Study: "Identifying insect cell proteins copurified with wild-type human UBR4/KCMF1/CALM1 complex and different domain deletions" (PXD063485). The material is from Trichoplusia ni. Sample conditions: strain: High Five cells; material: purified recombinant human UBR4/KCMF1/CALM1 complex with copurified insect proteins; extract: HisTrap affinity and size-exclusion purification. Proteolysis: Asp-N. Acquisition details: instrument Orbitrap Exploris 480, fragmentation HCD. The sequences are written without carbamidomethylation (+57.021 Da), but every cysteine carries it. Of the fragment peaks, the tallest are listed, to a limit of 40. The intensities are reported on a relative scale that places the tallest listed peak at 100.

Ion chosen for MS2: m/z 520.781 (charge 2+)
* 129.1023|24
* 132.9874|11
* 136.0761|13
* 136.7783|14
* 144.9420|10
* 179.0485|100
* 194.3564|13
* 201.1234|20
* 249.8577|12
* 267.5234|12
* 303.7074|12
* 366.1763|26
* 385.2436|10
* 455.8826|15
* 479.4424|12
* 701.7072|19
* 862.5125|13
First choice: DLHKIVGVC
P(correct): 0.90
Mods: only the fixed ones | Theoretical neutral mass: 1039.5485 Da | Matched intensity: 47% | Backbone bonds with an ion: 2 of 8 | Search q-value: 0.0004 | Organism: Trichoplusia ni | Precursor neutral mass: 1039.547 Da | Residues the ladder does not order: D1-H3, K4-V8
Explained peaks: {"179.0485": "y_1", "366.1763": "b_3", "862.5125": "b_8", "201.1234": "a_2"}